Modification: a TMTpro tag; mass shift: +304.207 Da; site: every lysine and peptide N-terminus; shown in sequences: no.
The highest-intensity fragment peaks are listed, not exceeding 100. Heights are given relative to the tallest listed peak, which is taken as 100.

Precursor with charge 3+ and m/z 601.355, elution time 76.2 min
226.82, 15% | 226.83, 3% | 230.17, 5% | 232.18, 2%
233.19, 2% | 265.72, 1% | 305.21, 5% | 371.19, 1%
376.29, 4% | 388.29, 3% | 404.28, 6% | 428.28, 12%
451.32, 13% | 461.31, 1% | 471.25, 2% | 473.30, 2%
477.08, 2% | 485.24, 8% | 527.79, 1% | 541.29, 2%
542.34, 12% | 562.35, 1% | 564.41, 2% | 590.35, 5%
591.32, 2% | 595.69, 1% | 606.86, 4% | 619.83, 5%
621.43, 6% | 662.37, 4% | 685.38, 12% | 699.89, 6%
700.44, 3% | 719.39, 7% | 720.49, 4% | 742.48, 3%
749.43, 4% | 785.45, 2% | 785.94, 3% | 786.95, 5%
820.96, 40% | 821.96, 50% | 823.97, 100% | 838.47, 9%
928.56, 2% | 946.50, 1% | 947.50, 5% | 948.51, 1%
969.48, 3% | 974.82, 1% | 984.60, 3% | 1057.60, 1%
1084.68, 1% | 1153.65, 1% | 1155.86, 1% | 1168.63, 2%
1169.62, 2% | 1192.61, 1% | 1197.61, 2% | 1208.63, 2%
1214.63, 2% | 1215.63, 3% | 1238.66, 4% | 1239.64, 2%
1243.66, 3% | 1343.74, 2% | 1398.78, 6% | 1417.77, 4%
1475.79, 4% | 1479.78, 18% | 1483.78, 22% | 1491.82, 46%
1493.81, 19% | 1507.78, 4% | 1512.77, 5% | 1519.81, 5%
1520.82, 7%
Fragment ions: cleaved tag (305.21), a1 (376.29), b1 (404.28), y1 (451.32), b2 (461.31), y7 2+ (542.34), a3 (562.35), y2 (564.41), b3 (590.35), y8 2+ (606.86), y3 (621.43), y9-H2O 2+ (662.37), y10 2+ (699.89), b4 (719.39), y4 (720.49), b6 (969.48), y6 (984.60), b9 (1238.66), y10 (1398.78)
Best match: VGEEVEIVGIK with a sodium ion in place of a proton (+21.982 Da) (unlocalised)
Chance of being right: 90%
Precursor neutral mass: 1801.043 Da

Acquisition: Proteolysis: trypsin. Instrument | Orbitrap Fusion Lumos.